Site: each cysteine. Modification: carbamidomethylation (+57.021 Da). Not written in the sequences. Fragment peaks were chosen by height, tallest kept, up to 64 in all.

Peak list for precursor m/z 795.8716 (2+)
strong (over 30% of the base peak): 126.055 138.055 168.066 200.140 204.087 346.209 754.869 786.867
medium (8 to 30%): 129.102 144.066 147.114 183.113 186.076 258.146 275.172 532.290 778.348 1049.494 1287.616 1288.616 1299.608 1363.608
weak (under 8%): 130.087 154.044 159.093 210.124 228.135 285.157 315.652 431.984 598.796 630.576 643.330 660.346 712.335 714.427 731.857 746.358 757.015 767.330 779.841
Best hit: QVGQENQM[Oxidation]QWAQK (99%)
PTMs: oxidation on M8
Monoisotopic mass: 1589.7256 Da
Precursor mass error: +1.9 ppm
Intensity explained: 35%
Bond coverage: 8 of 12
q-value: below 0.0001
Species: Mus musculus
Neutral mass: 1589.729 Da
Labelled peaks:
129.102 → y1-H2O
130.087 → y1-NH3
147.114 → y1
159.093 → imm W
200.140 → a2
210.124 → b2-H2O
228.135 → b2
258.146 → y2-NH3
275.172 → y2
285.157 → b3
346.209 → y3
532.290 → y4
643.330 → y5-NH3
660.346 → y5
767.330 → b7-NH3
786.867 → parent-H2O++
1049.494 → y8
1299.608 → y11-CH4SO
1363.608 → y11

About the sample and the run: Species sampled: Mus musculus. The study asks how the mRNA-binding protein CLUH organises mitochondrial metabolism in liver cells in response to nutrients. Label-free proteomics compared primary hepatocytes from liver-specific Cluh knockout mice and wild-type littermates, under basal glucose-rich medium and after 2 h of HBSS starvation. Sample conditions: material: primary hepatocytes; genotype: liver-specific Cluh knockout. Proteolysis: trypsin. MS/MS on Q Exactive, fragmentation by HCD.